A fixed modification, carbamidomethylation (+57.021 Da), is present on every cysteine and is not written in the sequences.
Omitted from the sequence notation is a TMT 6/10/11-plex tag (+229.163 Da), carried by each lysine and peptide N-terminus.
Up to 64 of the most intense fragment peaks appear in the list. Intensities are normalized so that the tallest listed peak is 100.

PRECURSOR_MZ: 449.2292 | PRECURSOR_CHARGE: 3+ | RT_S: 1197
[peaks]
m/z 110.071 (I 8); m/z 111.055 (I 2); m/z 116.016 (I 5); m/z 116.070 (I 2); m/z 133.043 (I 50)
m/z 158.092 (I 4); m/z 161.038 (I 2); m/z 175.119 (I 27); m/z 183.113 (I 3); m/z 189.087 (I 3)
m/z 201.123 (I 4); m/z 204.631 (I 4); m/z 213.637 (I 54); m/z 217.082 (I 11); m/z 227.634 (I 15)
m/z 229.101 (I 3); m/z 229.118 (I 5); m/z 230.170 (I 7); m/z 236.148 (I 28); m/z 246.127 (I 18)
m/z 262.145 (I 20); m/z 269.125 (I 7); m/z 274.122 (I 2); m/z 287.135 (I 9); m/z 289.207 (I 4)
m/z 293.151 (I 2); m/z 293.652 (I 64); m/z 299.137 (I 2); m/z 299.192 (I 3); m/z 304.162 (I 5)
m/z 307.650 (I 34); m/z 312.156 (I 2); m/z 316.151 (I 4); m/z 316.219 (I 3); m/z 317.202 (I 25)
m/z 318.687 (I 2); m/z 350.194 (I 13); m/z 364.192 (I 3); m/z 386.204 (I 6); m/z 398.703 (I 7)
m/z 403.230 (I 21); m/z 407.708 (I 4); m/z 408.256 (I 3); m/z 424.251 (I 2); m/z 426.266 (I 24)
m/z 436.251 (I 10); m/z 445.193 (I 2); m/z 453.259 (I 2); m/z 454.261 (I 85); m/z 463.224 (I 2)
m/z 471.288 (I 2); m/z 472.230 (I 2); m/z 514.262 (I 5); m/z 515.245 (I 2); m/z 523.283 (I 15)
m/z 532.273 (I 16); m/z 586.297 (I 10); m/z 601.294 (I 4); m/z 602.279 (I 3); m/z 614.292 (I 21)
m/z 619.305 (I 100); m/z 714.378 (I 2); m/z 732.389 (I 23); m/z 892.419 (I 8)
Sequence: SHCISEVER
Probability: 99%
Mods: only the fixed ones; Molecular formula: C52[13C]4H93N16[15N]O19S; Monoisotopic mass: 1344.6659 Da; Cleavages seen: 8 of 8; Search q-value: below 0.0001; Protein's organism: Felis catus; Residues whose order the peaks leave open: none
Annotated peaks:
110.071	immonium H
133.043	immonium C(cam)
158.092	y(1)-NH3
175.119	y(1)
183.113	internal-IS-H2O
189.087	internal-SE-CO
201.123	internal-IS
217.082	internal-SE
227.634	b(2)^2
229.118	internal-EV
230.170	tag ion
246.127	internal-CI-CO
274.122	internal-CI
287.135	y(2)-NH3
289.207	a(1)
304.162	y(2)
307.650	b(3)^2
316.151	internal-SEV
317.202	b(1)
364.192	b(4)^2
386.204	y(3)-NH3
398.703	b(5)-H2O^2
403.230	y(3)
407.708	b(5)^2
426.266	a(2)
436.251	b(2)-H2O
445.193	internal-SEVE
454.261	b(2)
463.224	b(6)-H2O^2
472.230	b(6)^2
514.262	y(4)-H2O
515.245	y(8)^2
532.273	y(4)
586.297	a(3)
601.294	y(5)-H2O
602.279	y(5)-NH3
614.292	b(3)
619.305	y(5)
714.378	y(6)-H2O
732.389	y(6)
892.419	y(7)

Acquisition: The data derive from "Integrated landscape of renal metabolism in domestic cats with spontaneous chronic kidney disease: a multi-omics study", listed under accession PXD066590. Sample species: Felis catus. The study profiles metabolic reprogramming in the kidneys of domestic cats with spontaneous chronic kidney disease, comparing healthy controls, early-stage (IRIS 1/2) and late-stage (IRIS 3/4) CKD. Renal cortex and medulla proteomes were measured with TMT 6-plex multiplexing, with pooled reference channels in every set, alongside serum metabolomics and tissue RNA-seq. The protease here was trypsin. Source instrument: Orbitrap Fusion Lumos.